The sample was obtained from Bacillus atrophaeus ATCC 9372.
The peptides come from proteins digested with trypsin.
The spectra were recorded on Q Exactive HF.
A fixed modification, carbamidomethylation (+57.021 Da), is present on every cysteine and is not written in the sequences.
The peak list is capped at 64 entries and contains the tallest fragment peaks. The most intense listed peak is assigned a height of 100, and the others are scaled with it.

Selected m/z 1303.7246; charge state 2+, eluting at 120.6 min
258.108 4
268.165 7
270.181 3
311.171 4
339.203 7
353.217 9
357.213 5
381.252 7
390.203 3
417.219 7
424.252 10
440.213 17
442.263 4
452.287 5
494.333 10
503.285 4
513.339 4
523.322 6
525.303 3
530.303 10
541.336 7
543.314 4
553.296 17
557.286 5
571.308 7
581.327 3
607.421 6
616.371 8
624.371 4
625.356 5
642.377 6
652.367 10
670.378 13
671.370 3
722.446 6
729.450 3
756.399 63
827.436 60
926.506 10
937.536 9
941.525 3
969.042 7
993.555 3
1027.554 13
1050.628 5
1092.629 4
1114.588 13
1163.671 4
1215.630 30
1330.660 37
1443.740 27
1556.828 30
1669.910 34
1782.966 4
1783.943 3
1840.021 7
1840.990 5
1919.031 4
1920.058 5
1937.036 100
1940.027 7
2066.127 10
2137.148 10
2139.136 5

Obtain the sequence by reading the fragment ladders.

A precursor at m/z 1303.7246 with charge 2+ means a neutral mass of 2605.435 Da.

y series, read from the C-terminus, beginning at water plus a proton (19.018):
y? 417.219: +398.201 = a gap, left open
y? 530.303: +113.084 = L/I
y? 756.399: +226.096 = possibly E + P (order not shown)
y? 827.436: +71.037 = A
y? 926.506: +99.070 = V
y? 1027.554: +101.048 = T
y? 1114.588: +87.034 = S
y? 1215.630: +101.042 = T
y? 1330.660: +115.030 = D
y? 1443.740: +113.080 = L/I
y? 1556.828: +113.088 = L/I
y? 1669.910: +113.082 = L/I
y? 1840.021: +170.111 = possibly A + V, or G + L/I (order not shown)
y? 2066.127: +226.106 = possibly E + P (order not shown)
y? 2137.148: +71.021 = A
Step from the last y ion to MH+: 469.29 = a gap, left open

b ladder (N-terminus first), start = proton (1.007):
b? 270.181: +269.174 = possibly L/I + R (order not shown)
b? 357.213: +87.032 = S
b? 541.336: +184.123 = possibly A + L/I (order not shown)
b? 670.378: +129.042 = E
b? 937.536: +267.158 = a gap, left open
b? 1050.628: +113.092 = L/I

Across the two ladders, b 357.213 to the complement of y 2137.148: 113.09 = L/I
Across the two ladders, b 670.378 to the complement of y 1840.021: 97.05 = P

That gives (269.174 Da)SLAEP(170.111 Da)LLLDTSTVA(226.096 Da)L(398.201 Da); these steps do not settle the rest. I and L are not distinguished.

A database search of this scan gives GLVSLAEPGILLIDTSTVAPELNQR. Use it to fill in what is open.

Gap 269.174 -> GLV (269.174)
Gap 170.111 -> GI (170.106)
Gap 226.096 -> PE (226.095)
Gap 398.201 -> NQR (398.203)
Peptide mass: 2605.433 Da (calculated).

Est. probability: 99%
Identified fragments:
756.40  y6
827.44  y7
1330.66  y12
1669.91  y15
1556.83  y14
1215.63  y11
1443.74  y13
1114.59  y10
670.38  b7
1027.55  y9
530.30  y4
494.33  internal-PGILL
2066.13  y19
2137.15  y20
652.37  b7-H2O
926.51  y8
937.54  b10
1840.02  y17
268.17  internal-PGI
969.04  y18 2+
339.20  b4-H2O
381.25  internal-PGIL
541.34  b6
417.22  y3
523.32  b6-H2O
607.42  internal-PGILLI
1050.63  b11
1920.06  y18-NH3
357.21  b4
452.29  b5-H2O
513.34  a6
270.18  b3